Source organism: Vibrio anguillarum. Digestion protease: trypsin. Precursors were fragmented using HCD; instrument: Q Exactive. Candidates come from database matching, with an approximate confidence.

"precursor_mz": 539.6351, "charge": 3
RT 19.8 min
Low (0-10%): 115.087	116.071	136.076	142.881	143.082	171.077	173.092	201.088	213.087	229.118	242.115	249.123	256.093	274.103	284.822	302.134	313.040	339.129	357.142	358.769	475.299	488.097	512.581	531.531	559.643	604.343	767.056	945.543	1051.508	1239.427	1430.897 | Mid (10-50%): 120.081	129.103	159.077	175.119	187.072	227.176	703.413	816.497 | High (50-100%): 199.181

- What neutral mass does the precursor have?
  Taking the proton mass 1.00728 off the m/z and then multiplying by 3 gives 1615.883 Da.

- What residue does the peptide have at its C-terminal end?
  R, arginine.

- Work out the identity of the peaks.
  159.077 internal AS; 173.092 internal TA; 175.119 y1; 187.072 internal DA; 199.181 a2; 201.088 internal AE; 227.176 b2; 229.118 internal ID; 256.093 internal DAS-H2O; 274.103 internal DAS; 302.134 internal TAE; 475.299 y4; 604.343 y5; 703.413 y6; 816.497 y7; 945.543 y8

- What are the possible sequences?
  1) LIDASTAEIVETAKR [0.99]

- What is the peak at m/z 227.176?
  m/z: 227.176 | Ion: b2 | Description: the first 2 residues (LI), charge 1+

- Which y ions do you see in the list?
  y1, y4, y5, y6, y7 and y8.

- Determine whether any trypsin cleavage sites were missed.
  The sequence shows 1: after K14.